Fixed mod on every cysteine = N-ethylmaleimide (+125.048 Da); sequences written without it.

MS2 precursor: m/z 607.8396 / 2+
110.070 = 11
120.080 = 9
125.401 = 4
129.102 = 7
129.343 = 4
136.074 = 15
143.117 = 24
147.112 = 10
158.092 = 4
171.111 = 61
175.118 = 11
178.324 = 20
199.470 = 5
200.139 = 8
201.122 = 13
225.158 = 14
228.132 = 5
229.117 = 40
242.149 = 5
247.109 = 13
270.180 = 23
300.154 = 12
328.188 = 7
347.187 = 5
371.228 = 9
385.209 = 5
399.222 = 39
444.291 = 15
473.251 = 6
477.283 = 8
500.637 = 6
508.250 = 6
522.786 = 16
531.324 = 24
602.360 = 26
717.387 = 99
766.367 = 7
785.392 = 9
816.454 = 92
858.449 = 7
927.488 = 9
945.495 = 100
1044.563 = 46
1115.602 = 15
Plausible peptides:
#1 VAVEVDASGLVR, high
Calculated mass: 1213.6667 Da; Precursor error: -1.6 ppm; Matched intensity: 79%; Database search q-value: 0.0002; Precursor neutral mass: 1213.665 Da; Order taken from the database: G9-V11
Annotation: 945.495: y9, 717.387: y7, 816.454: y8, 171.111: b2, 1044.563: y10, 229.117: internal VE, 399.222: b4, 602.360: y6, 143.117: a2, 531.324: y5, 270.180: b3, 522.786: y10 2+, 1115.602: y11, 444.291: y4, 201.122: internal VE-CO, 300.154: internal AVE, 175.118: y1, 371.228: a4, 927.488: y9-H2O, 328.188: internal VEV, 473.251: y9 2+, 158.092: y1-NH3

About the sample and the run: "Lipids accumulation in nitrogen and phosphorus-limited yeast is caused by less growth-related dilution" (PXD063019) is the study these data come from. Species listed for the study: Yarrowia lipolytica and Rhodotorula toruloides. Sample details: strain: IFO0880; material: cells; method: label-free data-dependent acquisition, Orbitrap Fusion Lumos. Digestion protease: trypsin. These are HCD spectra.